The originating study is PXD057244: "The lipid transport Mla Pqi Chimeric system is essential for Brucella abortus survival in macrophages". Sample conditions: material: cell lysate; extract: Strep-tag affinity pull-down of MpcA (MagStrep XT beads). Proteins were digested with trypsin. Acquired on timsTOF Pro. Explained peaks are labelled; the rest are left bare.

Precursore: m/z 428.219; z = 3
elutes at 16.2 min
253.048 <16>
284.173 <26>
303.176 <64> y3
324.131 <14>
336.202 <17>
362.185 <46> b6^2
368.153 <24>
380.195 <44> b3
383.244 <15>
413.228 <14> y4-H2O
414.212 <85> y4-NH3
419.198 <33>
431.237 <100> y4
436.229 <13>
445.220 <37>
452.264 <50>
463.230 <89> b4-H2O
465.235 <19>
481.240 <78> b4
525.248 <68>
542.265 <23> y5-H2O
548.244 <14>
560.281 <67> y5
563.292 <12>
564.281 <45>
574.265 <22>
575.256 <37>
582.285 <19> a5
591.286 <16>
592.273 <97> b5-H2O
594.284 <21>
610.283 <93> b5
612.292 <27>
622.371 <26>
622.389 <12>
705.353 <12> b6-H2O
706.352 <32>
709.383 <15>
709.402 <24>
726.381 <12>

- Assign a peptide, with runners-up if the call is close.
  ELHTELEQAGR (0.99)

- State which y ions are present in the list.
  y3, y4 and y5.

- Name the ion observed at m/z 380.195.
  m/z 380.195 is assigned as b3, that is, the first 3 residues (ELH), charge 1+.